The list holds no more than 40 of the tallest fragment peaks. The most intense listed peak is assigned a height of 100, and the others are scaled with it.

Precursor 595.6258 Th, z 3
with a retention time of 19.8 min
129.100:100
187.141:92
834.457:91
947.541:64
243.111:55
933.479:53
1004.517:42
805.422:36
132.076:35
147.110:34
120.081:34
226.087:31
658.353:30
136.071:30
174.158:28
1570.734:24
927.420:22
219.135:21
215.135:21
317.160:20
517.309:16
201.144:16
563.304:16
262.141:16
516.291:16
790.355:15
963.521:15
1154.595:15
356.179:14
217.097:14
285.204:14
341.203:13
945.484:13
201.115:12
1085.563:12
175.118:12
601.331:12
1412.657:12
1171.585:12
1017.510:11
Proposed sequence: TLSAATEALHADNIN[Deamidated]DK
Confidence: 40%
Next best: TLSAATEALHADN[Deamidated]INDK [40%]
These differ only in where the modification sits.
Measured neutral mass: 1783.856 Da
Identified fragments, assuming the first:
129.100:100 <y1-H2O>
187.141:92 <a2>
834.457:91 <unknown>
947.541:64 <unknown>
243.111:55 <unknown>
933.479:53 <unknown>
1004.517:42 <unknown>
805.422:36 <unknown>
132.076:35 <unknown>
147.110:34 <y1>
120.081:34 <unknown>
226.087:31 <unknown>
658.353:30 <unknown>
136.071:30 <unknown>
174.158:28 <unknown>
1570.734:24 <y15>
927.420:22 <y8>
219.135:21 <unknown>
215.135:21 <b2>
317.160:20 <unknown>
517.309:16 <unknown>
201.144:16 <unknown>
563.304:16 <unknown>
262.141:16 <y2>
516.291:16 <unknown>
790.355:15 <y7>
963.521:15 <unknown>
1154.595:15 <unknown>
356.179:14 <unknown>
217.097:14 <unknown>
285.204:14 <unknown>
341.203:13 <unknown>
945.484:13 <unknown>
201.115:12 <unknown>
1085.563:12 <unknown>
175.118:12 <unknown>
601.331:12 <unknown>
1412.657:12 <y13>
1171.585:12 <unknown>
1017.510:11 <unknown>

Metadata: The protein sample was treated with trypsin for digestion.